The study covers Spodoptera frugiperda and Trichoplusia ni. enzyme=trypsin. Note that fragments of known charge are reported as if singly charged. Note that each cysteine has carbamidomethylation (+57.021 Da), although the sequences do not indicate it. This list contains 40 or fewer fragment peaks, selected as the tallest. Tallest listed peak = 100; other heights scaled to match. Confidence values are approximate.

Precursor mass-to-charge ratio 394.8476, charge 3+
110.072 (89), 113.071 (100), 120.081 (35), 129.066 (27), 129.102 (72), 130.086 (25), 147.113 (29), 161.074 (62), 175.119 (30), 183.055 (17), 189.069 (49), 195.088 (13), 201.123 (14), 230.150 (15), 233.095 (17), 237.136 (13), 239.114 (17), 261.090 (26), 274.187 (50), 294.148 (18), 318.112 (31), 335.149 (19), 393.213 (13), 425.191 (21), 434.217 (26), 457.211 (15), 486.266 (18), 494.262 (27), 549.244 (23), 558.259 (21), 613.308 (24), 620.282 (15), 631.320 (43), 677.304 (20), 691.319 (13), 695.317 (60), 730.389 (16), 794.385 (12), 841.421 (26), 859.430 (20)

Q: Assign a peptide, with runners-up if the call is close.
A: AGMEVHTYM[Oxidation]K (99%)

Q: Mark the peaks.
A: Imm-H at 110.072, b2 at 129.066, y1-H2O at 129.102, y1-NH3 at 130.086, y1 at 147.113, y2-CH4SO at 230.150, y2 at 294.148, GME internal at 318.112, y3-CH4SO at 393.213, y3 at 457.211, y4-CH4SO at 494.262, y4 at 558.259, y5-CH4SO at 631.320, y5-H2O at 677.304, y5 at 695.317, y6-CH4SO at 730.389, y6 at 794.385, y7-CH4SO at 859.430

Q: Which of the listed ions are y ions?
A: y1, y2, y3, y4, y5 and y6.

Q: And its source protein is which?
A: Actin-like protein 6A (LOC118279756, A0A9R0F364, Spodoptera frugiperda), residues 89 to 98 (other genes whose proteins hold it: 3).

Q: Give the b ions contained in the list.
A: b2.